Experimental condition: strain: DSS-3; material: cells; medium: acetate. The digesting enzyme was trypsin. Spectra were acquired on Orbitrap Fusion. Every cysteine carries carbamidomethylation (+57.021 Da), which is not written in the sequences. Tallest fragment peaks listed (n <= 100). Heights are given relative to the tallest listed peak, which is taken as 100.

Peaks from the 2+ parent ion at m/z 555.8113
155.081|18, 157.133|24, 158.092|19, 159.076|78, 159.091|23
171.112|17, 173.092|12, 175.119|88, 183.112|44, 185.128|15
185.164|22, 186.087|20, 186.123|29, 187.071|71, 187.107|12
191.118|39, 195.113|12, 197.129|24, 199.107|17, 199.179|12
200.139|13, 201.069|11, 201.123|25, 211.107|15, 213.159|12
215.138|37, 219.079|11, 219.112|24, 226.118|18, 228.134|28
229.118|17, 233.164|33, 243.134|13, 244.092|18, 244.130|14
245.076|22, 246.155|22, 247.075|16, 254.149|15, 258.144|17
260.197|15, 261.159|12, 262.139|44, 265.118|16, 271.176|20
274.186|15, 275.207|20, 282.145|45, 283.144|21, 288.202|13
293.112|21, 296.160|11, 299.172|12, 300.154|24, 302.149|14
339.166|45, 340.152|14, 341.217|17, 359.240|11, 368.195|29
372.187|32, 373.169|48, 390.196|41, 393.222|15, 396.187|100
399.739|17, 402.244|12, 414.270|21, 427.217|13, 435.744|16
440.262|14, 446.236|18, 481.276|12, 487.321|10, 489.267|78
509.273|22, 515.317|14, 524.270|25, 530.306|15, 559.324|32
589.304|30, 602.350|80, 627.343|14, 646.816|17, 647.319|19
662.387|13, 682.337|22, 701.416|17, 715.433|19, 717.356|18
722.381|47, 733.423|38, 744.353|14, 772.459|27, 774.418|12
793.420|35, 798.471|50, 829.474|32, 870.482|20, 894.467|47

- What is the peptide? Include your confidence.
  (-17.03)-QVAGGLLVQDK
Reliability: 0.99

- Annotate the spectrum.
  183.11 a2; 186.09 int AGG; 211.11 b2; 228.13 int VAG; 244.13 y2-H2O; 254.15 a3; 262.14 y2; 265.12 b3-NH3; 282.15 b3; 299.17 int AGGL; 339.17 b4; 341.22 int LVQ; 368.20 a5; 372.19 y3-H2O; 373.17 y3-NH3; 390.20 y3; 396.19 b5; 481.28 a6; 489.27 y4; 509.27 b6; 602.35 y5; 715.43 y6; 772.46 y7; 829.47 y8
Likely also present: AFTAYLEAAR (2+), giving 175.12 y1; 219.11 b2; 246.16 y2; 446.24 y4; 722.38 y6; 793.42 y7; 894.47 y8